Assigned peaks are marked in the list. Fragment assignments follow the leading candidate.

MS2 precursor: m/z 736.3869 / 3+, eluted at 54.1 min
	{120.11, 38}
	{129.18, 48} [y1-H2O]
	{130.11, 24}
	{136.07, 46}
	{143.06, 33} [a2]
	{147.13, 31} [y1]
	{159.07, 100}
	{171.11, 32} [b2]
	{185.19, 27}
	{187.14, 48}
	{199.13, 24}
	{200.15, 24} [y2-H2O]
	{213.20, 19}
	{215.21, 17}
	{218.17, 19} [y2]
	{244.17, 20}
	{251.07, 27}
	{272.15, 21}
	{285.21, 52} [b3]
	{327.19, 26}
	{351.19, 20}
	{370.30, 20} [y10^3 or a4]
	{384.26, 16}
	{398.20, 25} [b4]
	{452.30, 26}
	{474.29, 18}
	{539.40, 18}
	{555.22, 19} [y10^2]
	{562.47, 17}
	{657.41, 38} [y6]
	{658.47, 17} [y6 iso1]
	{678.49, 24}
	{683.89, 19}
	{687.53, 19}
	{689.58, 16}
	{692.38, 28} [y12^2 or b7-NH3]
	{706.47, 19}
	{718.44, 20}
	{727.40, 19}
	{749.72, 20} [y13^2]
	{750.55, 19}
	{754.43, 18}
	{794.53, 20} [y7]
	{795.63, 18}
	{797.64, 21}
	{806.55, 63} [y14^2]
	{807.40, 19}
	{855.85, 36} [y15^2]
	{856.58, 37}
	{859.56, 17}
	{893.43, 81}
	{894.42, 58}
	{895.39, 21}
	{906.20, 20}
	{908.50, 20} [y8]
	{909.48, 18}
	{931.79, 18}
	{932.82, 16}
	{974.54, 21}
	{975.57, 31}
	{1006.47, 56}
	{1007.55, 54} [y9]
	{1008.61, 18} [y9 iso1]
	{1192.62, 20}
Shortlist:
#1 GLNLVVLDC(cam)DTVNHPTQLAK (99%)
Formula: C95H159N27O31S; Calculated mass: 2206.1416 Da; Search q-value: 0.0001

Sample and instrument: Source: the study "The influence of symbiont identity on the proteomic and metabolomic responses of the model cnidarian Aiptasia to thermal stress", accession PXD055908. The biological source of the sample is Exaiptasia diaphana. Recorded for this sample: material: host tissue fraction (symbionts removed). Proteins were proteolysed with trypsin. The measurements used Orbitrap Fusion Lumos as the mass spectrometer and HCD for fragmentation. Expect fragment mass errors of up to 0.5 m/z.